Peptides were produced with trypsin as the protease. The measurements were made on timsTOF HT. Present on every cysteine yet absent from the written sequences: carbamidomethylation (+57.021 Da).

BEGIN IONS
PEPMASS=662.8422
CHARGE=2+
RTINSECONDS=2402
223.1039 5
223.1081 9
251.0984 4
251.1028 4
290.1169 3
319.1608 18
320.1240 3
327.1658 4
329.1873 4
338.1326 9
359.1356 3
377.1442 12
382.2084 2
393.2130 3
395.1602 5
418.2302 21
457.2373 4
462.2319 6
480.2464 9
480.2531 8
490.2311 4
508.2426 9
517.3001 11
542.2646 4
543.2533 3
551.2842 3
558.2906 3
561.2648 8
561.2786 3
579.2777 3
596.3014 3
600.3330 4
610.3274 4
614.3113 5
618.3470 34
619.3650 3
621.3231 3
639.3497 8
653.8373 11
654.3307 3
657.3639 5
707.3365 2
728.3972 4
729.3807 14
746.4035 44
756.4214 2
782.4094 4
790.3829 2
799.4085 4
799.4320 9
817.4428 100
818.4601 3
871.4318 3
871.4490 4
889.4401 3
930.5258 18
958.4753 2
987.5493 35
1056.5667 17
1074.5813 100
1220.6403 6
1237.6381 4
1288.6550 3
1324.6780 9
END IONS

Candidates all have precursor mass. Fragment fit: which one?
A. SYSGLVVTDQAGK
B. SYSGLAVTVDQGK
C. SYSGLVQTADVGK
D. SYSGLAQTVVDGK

D
The b and y ions that match come to 9 for A, 11 for B, 10 for C and 16 for D.

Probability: 99%
Fragment matches: {"223.1081": "a2", "251.1028": "b2", "319.1608": "y3", "320.1240": "b3-H2O", "338.1326": "b3", "377.1442": "b4-H2O", "395.1602": "b4", "418.2302": "y4", "480.2464": "a5", "490.2311": "b5-H2O", "508.2426": "b5", "517.3001": "y5", "551.2842": "a6", "561.2648": "b6-H2O", "579.2777": "b6", "600.3330": "y6-H2O", "618.3470": "y6", "653.8373": "precursor-H2O++", "654.3307": "precursor-NH3++", "707.3365": "b7", "728.3972": "y7-H2O", "729.3807": "y7-NH3", "746.4035": "y7", "799.4320": "y8-H2O", "817.4428": "y8", "889.4401": "b9-H2O", "930.5258": "y9", "987.5493": "y10", "1056.5667": "y11-H2O", "1074.5813": "y11", "1237.6381": "y12", "1324.6780": "precursor"}